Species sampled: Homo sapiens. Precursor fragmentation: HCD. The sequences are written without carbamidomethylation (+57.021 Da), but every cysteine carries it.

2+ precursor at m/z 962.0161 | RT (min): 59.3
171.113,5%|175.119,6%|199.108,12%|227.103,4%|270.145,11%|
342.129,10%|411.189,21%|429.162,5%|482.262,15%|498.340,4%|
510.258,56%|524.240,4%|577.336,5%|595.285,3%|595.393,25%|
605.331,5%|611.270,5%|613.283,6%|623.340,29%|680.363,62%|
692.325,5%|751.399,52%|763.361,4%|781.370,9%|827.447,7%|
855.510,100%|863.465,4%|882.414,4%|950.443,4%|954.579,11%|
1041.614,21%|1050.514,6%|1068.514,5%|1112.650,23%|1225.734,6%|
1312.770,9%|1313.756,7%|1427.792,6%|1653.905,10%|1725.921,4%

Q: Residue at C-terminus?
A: Arginine, R.

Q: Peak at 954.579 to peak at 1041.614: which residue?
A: Difference 87.035, in line with serine (S) (residue mass 87.032).

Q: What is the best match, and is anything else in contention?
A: TPAPEDSLASVPYPPLLR [near certain, 99%]

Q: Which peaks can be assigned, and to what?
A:
- y1, 175.119
- y4, 498.340
- y5, 595.393
- y7, 855.510
- y8, 954.579
- y9, 1041.614
- y10, 1112.650
- y11, 1225.734
- y12, 1312.770
- y13, 1427.792
- y15^2+, 827.447
- b2, 199.108
- b3, 270.145
- b6, 611.270
- b9, 882.414
- b11, 1068.514
- b11-H2O, 1050.514
- a2, 171.113
- internal PE, 227.103
- internal PED, 342.129
- internal PEDS, 429.162
- internal PEDSLA, 613.283

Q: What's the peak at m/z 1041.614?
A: The ion y9 gives the peak at m/z 1041.614; it corresponds to the last 9 residues (SVPYPPLLR), charge 1+.

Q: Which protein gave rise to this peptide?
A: Small ribosomal subunit protein mS34 (MRPS34, P82930), residues 154 to 171.

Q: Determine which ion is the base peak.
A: The peak at m/z 855.510 comes from y7, that is, the last 7 residues (PYPPLLR), charge 1+.